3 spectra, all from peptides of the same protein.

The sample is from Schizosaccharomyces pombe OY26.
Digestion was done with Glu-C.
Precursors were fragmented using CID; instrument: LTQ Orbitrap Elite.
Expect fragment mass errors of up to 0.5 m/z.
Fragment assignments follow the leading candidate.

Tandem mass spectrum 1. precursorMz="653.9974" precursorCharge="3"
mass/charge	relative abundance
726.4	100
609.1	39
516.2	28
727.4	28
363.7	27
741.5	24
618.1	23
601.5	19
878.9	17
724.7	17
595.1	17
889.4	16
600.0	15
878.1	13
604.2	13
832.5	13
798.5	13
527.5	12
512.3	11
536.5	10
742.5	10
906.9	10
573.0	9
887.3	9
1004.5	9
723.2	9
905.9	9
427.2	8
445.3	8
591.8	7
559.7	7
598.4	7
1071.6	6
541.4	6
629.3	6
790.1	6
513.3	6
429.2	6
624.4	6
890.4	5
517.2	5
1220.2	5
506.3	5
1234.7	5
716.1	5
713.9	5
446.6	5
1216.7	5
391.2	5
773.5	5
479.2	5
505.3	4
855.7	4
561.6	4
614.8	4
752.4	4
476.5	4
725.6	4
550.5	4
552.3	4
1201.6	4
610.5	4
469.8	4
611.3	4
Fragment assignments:
363.7 y7 2+
429.2 y4
445.3 y8 2+
469.8 b10-H2O 2+
516.2 y5
517.2 y5 isotope
527.5 b11-H2O 2+
536.5 b11 2+
541.4 b5
573.0 y11-H2O 2+
601.5 y12-H2O 2+
609.1 b12-H2O 2+
618.1 b12 2+
624.4 b6-H2O
629.3 y6
713.9 b14-H2O 2+
723.2 b14 2+
726.4 y7
727.4 y7 isotope
741.5 b7
742.5 b7 isotope
798.5 b8
855.7 b9
889.4 y8
890.4 y8 isotope
906.9 b18 2+
1004.5 y9
1071.6 b11
1216.7 b12-H2O
1234.7 b12
Putative peptide: IRTGLTVGGTDYPISSGHE
Confidence: near certain
Not ruled out: n/a

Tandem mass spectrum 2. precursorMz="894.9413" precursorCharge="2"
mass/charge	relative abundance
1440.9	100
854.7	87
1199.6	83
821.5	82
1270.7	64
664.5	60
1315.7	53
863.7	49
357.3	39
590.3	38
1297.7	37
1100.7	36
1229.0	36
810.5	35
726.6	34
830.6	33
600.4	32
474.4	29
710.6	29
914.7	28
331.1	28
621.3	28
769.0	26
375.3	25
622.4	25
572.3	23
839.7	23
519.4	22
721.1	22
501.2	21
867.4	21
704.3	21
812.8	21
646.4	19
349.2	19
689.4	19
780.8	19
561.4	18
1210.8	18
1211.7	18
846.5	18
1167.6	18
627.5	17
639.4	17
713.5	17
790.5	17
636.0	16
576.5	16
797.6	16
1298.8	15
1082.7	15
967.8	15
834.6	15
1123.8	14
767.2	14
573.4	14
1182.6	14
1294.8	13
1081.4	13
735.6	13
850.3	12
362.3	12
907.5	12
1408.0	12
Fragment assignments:
349.2 y3
357.3 b4-H2O
375.3 b4
474.4 b5
519.4 y5
561.4 b6
590.3 y6
600.4 b11 2+
664.5 b13 2+
689.4 y7
721.1 b14 2+
821.5 b16 2+ or y16-H2O 2+
830.6 y16 2+
914.7 b9
1082.7 b10-H2O
1100.7 b10
1182.6 b11-NH3
1199.6 b11
1210.8 y11-H2O
1229.0 y11
1270.7 b12
1315.7 y12
1440.9 b14
Putative peptide: (ac)-SSSAVSPKQWVAGLNSE
Confidence: near certain
Not ruled out: n/a

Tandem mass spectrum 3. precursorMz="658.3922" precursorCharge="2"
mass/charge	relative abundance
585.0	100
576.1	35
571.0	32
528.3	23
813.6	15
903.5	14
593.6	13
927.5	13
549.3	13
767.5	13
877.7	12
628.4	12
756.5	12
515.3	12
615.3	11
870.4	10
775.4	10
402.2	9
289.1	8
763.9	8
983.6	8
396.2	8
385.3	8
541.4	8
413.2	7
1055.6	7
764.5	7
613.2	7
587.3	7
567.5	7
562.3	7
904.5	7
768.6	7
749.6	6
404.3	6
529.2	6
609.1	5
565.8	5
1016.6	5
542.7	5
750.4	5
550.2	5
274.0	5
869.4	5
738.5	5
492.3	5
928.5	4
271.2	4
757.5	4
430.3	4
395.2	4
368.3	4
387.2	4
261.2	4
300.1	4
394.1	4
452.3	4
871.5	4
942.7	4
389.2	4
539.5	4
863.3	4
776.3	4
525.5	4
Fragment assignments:
261.2 y2
300.1 b3
385.3 a4
389.2 y3
395.2 b4-H2O
396.2 b4-NH3
413.2 b4
528.3 b9 2+
541.4 b5
549.3 y4
550.2 y4 isotope
565.8 y9 2+
585.0 b10 2+
749.6 b7-H2O
767.5 b7
768.6 b7 isotope
775.4 y6
776.3 y6 isotope
903.5 y7
904.5 y7 isotope
927.5 b8
928.5 b8 isotope
1016.6 y8
1055.6 b9
Putative peptide: GKNIKIIC(cam)KIE
Confidence: near certain
Not ruled out: n/a

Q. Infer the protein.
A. Pyruvate kinase (pyk1, Q10208).

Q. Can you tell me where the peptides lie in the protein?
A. SSSAVSPKQWVAGLNSE (2-18), IRTGLTVGGTDYPISSGHE (97-115), GKNIKIICKIE (239-249).

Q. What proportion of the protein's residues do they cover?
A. Together they cover 47 out of 509 residues (9%).